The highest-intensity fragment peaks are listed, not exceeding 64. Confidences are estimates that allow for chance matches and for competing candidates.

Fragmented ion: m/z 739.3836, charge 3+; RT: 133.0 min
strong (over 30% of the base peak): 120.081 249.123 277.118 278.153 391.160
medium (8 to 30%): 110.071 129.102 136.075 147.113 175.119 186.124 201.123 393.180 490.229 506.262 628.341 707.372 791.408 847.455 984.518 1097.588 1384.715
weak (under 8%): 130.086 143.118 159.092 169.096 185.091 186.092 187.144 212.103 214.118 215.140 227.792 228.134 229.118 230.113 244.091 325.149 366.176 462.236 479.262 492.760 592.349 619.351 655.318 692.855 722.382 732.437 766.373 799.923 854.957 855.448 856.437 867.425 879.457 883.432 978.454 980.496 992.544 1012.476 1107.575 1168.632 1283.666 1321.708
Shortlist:
1. FENVQTLTDAIHDIIIDMK, strong, 90%
PTMs: none | Elemental formula: C98H158N24O32S | Matched intensity: 77% | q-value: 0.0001 | From protein: Phosphatidylinositide phosphatase SAC2 (Inpp5f, Q8CDA1) | Protein positions: 419-437
Assigned peaks: 147.11 -> y1+ | 278.15 -> y2+ | 393.18 -> y3+ | 506.26 -> y4+ | 619.35 -> y5+ | 732.44 -> y6+ | 847.46 -> y7+ | 984.52 -> y8+ | 492.76 -> y8++ | 1097.59 -> y9+ | 1168.63 -> y10+ | 1283.67 -> y11+ | 1384.72 -> y12+ | 692.86 -> y12++ | 799.92 -> y14++ | 277.12 -> b2+ | 391.16 -> b3+ | 490.23 -> b4+ | 129.10 -> y1-H2O+ | 130.09 -> y1-NH3+ | 791.41 -> y14-NH3++ | 854.96 -> y15-H2O++ | 855.45 -> y15-NH3++ | 249.12 -> a2+ | 462.24 -> a4+ | 186.12 -> internal NV-CO | 187.14 -> internal TL-CO | 201.12 -> internal DI-CO | 212.10 -> internal QT-H2O | 214.12 -> internal NV | 215.14 -> internal TL | 228.13 -> internal VQ | 229.12 -> internal DI | 230.11 -> internal QT | 244.09 -> internal EN | 366.18 -> internal IHD | 479.26 -> internal IHDI | 110.07 -> imm. H | 120.08 -> imm. F

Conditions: The sample material stems from Mus musculus. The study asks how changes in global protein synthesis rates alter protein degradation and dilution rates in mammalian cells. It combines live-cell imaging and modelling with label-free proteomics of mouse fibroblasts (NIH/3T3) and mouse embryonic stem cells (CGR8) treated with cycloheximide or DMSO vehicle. Proteins were cut into peptides with trypsin. The measurements used Orbitrap Exploris 480 as the mass spectrometer and HCD for fragmentation.